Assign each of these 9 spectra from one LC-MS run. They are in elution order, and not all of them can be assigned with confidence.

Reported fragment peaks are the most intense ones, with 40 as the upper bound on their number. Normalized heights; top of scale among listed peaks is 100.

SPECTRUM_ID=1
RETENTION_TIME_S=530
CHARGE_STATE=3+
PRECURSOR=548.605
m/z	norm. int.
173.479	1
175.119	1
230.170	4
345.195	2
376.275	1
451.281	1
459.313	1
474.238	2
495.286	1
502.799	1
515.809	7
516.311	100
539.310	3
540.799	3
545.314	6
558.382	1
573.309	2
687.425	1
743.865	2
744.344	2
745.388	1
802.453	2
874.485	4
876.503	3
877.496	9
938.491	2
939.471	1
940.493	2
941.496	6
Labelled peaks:
| m/z | ion |
|---|---|
| 175.119 | y1 |
| 230.170 | tag ion |
Best match: [TMT6plex]-EAFRDQDQSYR (prob. 55%)

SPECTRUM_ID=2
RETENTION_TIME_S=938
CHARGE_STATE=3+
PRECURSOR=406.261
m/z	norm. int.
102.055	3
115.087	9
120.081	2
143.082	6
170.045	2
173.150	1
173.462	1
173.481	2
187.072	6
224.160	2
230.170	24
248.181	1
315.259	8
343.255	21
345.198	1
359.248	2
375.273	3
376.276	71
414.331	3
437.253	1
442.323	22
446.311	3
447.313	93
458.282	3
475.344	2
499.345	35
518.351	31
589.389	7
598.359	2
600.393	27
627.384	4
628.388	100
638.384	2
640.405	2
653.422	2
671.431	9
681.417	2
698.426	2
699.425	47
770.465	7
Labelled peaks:
| m/z | ion |
|---|---|
| 102.055 | E immonium |
| 115.087 | int(AA-CO) |
| 143.082 | int(AA) |
| 187.072 | int(GE) |
| 224.160 | y2(2+) |
| 230.170 | tag ion |
| 315.259 | a1 |
| 343.255 | b1 |
| 359.248 | y1-NH3 |
| 376.276 | y1 |
| 414.331 | a2 |
| 442.323 | b2 |
| 447.313 | y2 |
| 499.345 | b3 |
| 518.351 | y3 |
| 589.389 | y4 |
| 600.393 | a4 |
| 628.388 | b4 |
| 671.431 | a5 |
| 681.417 | b5-H2O |
| 699.425 | b5 |
| 770.465 | b6 |
Best match: [TMT6plex]-LVGEAAAK[TMT6plex] (prob. 95%)
Molecular formula: C49[13C]8H99N11[15N]2O15 | Bonds covered: 7 of 7

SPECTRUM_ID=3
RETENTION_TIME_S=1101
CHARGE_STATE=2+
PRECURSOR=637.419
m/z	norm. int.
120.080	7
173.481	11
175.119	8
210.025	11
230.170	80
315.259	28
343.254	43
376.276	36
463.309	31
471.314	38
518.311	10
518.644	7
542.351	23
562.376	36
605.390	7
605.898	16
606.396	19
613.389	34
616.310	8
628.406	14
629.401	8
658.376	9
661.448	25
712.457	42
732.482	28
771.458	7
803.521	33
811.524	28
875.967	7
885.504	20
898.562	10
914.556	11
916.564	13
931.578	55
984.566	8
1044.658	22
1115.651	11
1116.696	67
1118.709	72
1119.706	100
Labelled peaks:
| m/z | ion |
|---|---|
| 230.170 | tag ion |
| 315.259 | a1 |
| 343.254 | b1 |
| 376.276 | y1 |
| 463.309 | y2 |
| 471.314 | b2 |
| 542.351 | b3 |
| 562.376 | y3 |
| 613.389 | b4 |
| 628.406 | precursor-H2O(2+) |
| 661.448 | y4 |
| 712.457 | b5 |
| 732.482 | y5 |
| 803.521 | y6 |
| 811.524 | b6 |
| 898.562 | b7 |
| 914.556 | y7-NH3 |
| 931.578 | y7 |
Best match: [TMT6plex]-IQAAVVSK[TMT6plex] (prob. 98%)
Molecular formula: C52[13C]8H106N12[15N]2O15 | Bonds covered: 7 of 7

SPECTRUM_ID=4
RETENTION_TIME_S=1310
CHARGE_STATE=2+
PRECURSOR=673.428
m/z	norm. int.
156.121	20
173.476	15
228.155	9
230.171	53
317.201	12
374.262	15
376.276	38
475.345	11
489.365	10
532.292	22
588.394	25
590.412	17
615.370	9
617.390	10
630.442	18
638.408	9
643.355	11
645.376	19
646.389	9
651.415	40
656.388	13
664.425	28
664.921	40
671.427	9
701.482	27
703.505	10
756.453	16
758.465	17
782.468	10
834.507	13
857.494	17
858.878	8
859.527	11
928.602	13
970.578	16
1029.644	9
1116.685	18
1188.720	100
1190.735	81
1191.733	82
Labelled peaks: -
Best match: no peptide assigned

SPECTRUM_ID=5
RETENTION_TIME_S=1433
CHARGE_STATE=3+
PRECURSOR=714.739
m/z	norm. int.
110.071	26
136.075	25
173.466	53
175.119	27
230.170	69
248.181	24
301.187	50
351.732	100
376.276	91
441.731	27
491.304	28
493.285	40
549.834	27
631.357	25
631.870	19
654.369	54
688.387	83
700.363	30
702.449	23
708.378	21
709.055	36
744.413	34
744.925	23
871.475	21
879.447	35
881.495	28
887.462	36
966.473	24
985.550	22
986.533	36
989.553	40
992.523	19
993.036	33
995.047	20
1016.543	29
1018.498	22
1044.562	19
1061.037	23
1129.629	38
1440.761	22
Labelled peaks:
| m/z | ion |
|---|---|
| 136.075 | Y immonium |
| 230.170 | tag ion |
| 351.732 | b2(2+) |
| 376.276 | y1 |
| 491.304 | y2 |
| 493.285 | b5(2+) |
| 549.834 | b6(2+) |
| 631.357 | b7(2+) |
| 654.369 | y3 |
| 688.387 | b8(2+) |
| 702.449 | b2 |
| 744.925 | b9(2+) |
| 881.495 | y5 |
| 1044.562 | y6 |
| 1440.761 | y10 |
Best match: [TMT6plex]-K[TMT6plex]DPGELYNIYDK[TMT6plex] (prob. 98%)
Molecular formula: C90[13C]12H159N18[15N]3O28 | Bonds covered: 8 of 11

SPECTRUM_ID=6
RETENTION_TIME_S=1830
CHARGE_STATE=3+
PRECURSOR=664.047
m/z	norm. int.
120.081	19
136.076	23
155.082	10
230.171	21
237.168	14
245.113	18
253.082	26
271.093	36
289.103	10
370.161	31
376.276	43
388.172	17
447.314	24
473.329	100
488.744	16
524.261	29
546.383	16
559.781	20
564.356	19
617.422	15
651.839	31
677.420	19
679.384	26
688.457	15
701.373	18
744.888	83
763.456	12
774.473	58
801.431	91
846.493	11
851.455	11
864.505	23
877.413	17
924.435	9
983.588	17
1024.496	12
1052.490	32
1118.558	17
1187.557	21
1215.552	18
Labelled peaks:
| m/z | ion |
|---|---|
| 230.171 | tag ion |
| 376.276 | y1 |
| 447.314 | y2 |
| 546.383 | y3 |
| 617.422 | y4 |
| 688.457 | y5 |
| 877.413 | b6 |
| 1118.558 | b9 |
Best match: [TMT6plex]-SSEQTDVAALAAAVAK[TMT6plex] (prob. 90%)
Molecular formula: C80[13C]8H150N20[15N]2O29 | Bonds covered: 7 of 15

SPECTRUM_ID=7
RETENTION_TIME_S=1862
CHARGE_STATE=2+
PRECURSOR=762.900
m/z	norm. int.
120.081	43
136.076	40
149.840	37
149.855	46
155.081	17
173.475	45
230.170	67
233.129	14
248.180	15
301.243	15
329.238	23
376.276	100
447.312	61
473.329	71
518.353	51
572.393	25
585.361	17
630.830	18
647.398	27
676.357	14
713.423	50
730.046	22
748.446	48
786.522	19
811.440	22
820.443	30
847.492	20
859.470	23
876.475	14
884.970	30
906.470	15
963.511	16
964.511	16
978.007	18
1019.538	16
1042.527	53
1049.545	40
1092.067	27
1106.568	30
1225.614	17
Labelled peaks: -
Best match: unassigned

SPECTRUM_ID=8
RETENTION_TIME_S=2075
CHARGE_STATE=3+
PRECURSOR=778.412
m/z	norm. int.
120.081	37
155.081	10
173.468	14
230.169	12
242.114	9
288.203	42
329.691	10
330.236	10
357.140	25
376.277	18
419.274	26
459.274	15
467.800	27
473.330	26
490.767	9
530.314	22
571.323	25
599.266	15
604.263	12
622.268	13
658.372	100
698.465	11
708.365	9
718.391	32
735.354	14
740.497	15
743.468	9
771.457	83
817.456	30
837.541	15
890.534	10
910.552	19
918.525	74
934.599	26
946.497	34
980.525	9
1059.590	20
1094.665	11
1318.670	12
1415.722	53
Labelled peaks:
| m/z | ion |
|---|---|
| 120.081 | F immonium |
| 155.081 | int(PG) |
| 230.169 | tag ion |
| 242.114 | int(PGS) |
| 288.203 | y2 |
| 357.140 | int(PGSD) |
| 459.274 | b3 |
| 530.314 | b4 |
| 571.323 | y5 |
| 599.266 | int(PGSDIE) |
| 658.372 | b5 |
| 708.365 | y13(2+) |
| 718.391 | y6 |
| 743.468 | a6 |
| 771.457 | b6 |
| 817.456 | y7 |
| 890.534 | a7 |
| 918.525 | b7 |
| 946.497 | y8 |
| 1059.590 | y9 |
| 1318.670 | y12 |
| 1415.722 | y13 |
Best match: [TMT6plex]-SAAAQLFPGSDIEVFPADLR (prob. 90%)
Molecular formula: C103[13C]4H166N25[15N]O32 | Bonds covered: 12 of 19

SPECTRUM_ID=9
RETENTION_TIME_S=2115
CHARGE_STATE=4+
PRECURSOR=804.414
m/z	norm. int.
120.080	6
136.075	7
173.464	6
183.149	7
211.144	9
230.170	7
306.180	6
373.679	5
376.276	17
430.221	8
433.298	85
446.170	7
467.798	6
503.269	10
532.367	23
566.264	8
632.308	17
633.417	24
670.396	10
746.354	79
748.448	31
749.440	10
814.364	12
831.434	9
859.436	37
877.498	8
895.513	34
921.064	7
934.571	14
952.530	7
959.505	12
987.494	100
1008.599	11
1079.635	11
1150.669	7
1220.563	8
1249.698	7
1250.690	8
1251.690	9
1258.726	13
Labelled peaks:
| m/z | ion |
|---|---|
| 120.080 | F immonium |
| 136.075 | Y immonium |
| 230.170 | tag ion |
| 376.276 | y1 |
| 433.298 | y2 |
| 446.170 | int(PTC[Carbamidomethyl]S) |
| 503.269 | b3 |
| 532.367 | y3 |
| 632.308 | b4 |
| 633.417 | y4 |
| 746.354 | b5 |
| 748.448 | y5 |
| 859.436 | b6 |
| 877.498 | y6-H2O |
| 895.513 | y6 |
| 959.505 | a7 |
| 987.494 | b7 |
| 1008.599 | y7 |
| 1079.635 | y8 |
| 1150.669 | y9 |
Best match: [TMT6plex]-EGSENLQPTC[Carbamidomethyl]SPSALYTAALFDTVGK[TMT6plex] (prob. 99%)
Molecular formula: C135[13C]8H226N32[15N]2O47S | Bonds covered: 14 of 25

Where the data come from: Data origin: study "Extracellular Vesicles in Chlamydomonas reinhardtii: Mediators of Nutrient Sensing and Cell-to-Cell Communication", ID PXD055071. The sample was prepared from Chlamydomonas reinhardtii. Cells grown in TAP or nitrogen-free TAP under continuous light at 25 °C; extracellular vesicles isolated from culture medium and proteins analysed by LC-MS/MS on an Orbitrap Fusion. Conditions of this sample: material: extracellular vesicles from culture medium. The digestion used trypsin. Spectra were recorded on Orbitrap Fusion using HCD fragmentation.